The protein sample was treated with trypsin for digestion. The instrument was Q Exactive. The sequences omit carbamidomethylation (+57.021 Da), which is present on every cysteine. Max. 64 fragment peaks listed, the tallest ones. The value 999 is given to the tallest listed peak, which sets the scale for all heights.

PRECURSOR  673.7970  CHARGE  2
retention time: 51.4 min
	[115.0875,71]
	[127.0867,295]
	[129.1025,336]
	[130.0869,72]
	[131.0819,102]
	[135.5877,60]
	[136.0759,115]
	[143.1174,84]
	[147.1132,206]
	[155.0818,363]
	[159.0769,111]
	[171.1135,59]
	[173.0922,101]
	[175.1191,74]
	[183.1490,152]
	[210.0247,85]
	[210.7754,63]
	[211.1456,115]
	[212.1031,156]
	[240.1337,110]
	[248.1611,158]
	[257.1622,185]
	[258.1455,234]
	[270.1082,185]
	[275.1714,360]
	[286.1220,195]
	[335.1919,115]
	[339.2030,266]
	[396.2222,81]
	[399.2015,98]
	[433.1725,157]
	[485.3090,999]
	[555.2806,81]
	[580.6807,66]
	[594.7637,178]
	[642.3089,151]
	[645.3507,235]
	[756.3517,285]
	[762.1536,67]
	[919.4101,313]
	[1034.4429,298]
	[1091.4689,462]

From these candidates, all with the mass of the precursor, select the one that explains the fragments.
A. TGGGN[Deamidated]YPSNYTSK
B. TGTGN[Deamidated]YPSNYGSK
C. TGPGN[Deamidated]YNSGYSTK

(C)
Series b and y, matched ions: 4 for A, 3 for B and 11 for C.

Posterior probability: 99%
Assignments: y1-H2O at 129.10, y1-NH3 at 130.09, a2 at 131.08, immonium Y at 136.08, y1 at 147.11, b2 at 159.08, internal GPG at 212.10, y2 at 248.16, internal PGN[Deamidated] at 270.11, y3 at 335.19, internal PGN[Deamidated]Y at 433.17, y5 at 555.28, y11²⁺ at 594.76, y6 at 642.31, y7 at 756.35, y8 at 919.41, y9 at 1034.44, y10 at 1091.47